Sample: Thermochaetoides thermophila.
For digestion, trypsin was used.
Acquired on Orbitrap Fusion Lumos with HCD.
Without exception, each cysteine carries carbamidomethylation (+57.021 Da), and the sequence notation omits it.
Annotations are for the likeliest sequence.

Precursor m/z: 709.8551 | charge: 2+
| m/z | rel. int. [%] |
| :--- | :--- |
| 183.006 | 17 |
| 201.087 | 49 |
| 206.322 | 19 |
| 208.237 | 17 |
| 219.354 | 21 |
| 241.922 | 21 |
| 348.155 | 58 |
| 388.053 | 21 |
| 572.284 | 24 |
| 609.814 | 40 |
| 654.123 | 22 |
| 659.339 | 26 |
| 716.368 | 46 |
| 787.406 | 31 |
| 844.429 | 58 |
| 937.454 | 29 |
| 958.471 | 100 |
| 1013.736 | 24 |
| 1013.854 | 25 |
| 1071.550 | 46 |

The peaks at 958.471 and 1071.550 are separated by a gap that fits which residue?
Taking the difference yields 113.079, in agreement with leucine or isoleucine (L/I), residue mass 113.084.

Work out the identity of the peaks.
y6: 659.339
y7 +G: 716.368
y8 +A: 787.406
y9 +G: 844.429
y10 +N: 958.471
y11 +L: 1071.550
y12++ +F: 609.814
b2 +AE: 201.087
b3 +F: 348.155

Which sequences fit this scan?
AEFLNGAGGSPKDR, 0.99